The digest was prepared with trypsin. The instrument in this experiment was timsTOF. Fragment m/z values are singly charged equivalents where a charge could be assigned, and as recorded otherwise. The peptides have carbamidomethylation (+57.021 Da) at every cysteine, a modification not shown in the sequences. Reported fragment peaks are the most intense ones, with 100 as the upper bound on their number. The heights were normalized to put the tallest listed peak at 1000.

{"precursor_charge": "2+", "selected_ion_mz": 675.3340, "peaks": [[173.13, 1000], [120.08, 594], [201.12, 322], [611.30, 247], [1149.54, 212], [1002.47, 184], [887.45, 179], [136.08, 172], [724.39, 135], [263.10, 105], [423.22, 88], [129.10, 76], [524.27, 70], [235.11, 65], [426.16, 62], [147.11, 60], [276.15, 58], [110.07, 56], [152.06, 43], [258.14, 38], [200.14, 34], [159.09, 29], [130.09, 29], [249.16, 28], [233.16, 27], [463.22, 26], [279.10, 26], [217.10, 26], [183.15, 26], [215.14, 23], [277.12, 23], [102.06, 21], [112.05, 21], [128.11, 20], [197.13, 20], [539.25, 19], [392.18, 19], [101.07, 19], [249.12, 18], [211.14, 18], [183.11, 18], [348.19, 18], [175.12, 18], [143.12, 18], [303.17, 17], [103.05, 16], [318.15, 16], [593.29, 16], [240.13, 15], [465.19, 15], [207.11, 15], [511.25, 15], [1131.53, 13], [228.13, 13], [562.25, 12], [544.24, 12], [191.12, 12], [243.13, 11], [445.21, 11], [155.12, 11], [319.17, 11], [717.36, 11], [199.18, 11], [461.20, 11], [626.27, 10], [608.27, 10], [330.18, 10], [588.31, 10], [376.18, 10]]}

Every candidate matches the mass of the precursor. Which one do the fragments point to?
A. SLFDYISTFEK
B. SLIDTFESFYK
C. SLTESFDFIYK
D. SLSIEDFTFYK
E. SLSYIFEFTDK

Candidate A. The b and y ions that match come to 12 for A, 3 for B, 3 for C, 3 for D and 3 for E.

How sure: 99%
Explained peaks: 147.11 y1 +K | 276.15 y2 +E | 423.22 y3 +F | 524.27 y4 +T | 611.30 y5 +S | 724.39 y6 +I | 887.45 y7 +Y | 1002.47 y8 +D | 1149.54 y9 +F | 201.12 b2 +SL | 348.19 b3 +F | 463.22 b4 +D | 129.10 y1-H2O | 130.09 y1-NH3 | 258.14 y2-H2O | 593.29 y5-H2O | 1131.53 y9-H2O | 183.11 b2-H2O | 330.18 b3-H2O | 445.21 b4-H2O | 608.27 b5-H2O | 173.13 a2 | 235.11 internal FD-CO | 249.12 internal TF | 263.10 internal FD | 277.12 internal FE | 279.10 internal DY | 376.18 internal LFD | 392.18 internal DYI | 426.16 internal FDY | 465.19 internal STFE | 539.25 internal LFDY | 102.06 Imm-E | 120.08 Imm-F | 136.08 Imm-Y